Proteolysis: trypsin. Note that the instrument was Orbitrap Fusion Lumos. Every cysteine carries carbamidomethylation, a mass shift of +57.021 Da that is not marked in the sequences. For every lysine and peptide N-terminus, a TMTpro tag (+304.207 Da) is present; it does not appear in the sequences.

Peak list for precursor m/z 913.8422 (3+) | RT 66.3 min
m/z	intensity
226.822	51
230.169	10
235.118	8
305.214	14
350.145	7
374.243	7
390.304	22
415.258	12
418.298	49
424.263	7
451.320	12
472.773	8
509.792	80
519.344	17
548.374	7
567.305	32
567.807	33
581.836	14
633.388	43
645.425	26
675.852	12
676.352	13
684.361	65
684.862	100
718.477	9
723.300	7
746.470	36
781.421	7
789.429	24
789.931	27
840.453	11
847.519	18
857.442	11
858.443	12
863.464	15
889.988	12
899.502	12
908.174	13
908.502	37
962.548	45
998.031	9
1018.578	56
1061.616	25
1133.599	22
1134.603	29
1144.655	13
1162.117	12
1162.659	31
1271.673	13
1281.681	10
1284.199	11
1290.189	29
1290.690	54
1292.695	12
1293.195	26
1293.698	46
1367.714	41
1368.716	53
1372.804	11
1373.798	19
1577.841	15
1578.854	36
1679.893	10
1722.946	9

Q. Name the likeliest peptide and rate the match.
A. {"ITNITDVTPIPHN[Deamidated]GCRPPK": "99%"}

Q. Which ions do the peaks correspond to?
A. 235.118 = int PH | 305.214 = cleaved tag | 350.145 = int PHN[Deamidated] | 390.304 = a1 | 418.298 = b1 | 451.320 = y1 | 472.773 = y5-NH3(2+) | 509.792 = y6(2+) | 519.344 = b2 | 548.374 = y2 | 567.305 = y7(2+) | 567.807 = y7(2+)+i | 633.388 = b3 | 645.425 = y3 | 675.852 = y9-NH3(2+) | 676.352 = y9-NH3(2+)+i | 684.361 = y9(2+) | 684.862 = y9(2+)+i | 718.477 = a4 | 723.300 = int PHN[Deamidated]GCR | 746.470 = b4 | 789.429 = y11(2+) | 789.931 = y11(2+)+i | 847.519 = b5 | 889.988 = b14(2+) | 908.174 = parent-NH3(3+) | 908.502 = parent-NH3(3+)+i | 962.548 = b6 | 1018.578 = y6 | 1061.616 = b7 | 1133.599 = y7 | 1134.603 = y7+i | 1144.655 = b8-H2O | 1162.659 = b8 | 1367.714 = y9 | 1368.716 = y9+i | 1372.804 = b10 | 1577.841 = y11